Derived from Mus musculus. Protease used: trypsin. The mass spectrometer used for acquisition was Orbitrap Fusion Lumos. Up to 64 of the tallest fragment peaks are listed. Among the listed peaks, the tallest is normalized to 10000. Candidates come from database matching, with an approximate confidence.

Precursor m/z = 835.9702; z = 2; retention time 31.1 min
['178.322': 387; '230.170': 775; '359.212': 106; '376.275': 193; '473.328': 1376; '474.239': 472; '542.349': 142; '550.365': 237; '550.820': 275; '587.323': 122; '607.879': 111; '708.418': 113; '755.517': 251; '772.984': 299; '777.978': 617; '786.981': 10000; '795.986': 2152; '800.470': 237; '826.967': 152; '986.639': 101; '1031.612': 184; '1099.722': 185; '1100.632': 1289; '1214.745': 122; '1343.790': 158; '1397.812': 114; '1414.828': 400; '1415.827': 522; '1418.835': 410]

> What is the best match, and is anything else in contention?
(+229.16)-EDLSK(+229.16)S(+79.97)PK(+229.16)
P(correct): 99%

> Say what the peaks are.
[(230.17, "cleaved tag"), (359.21, "b1"), (376.28, "y1"), (473.33, "y2"), (474.24, "b2"), (542.35, "y3-H3PO4"), (550.37, "y6-H3PO4^2"), (550.82, "b6-H3PO4^2"), (587.32, "b3"), (607.88, "y7-H3PO4^2"), (786.98, "p-H3PO4^2"), (826.97, "p-H2O^2"), (986.64, "y5-H3PO4"), (1031.61, "b5"), (1099.72, "y6-H3PO4"), (1100.63, "b6-H3PO4"), (1214.75, "y7-H3PO4")]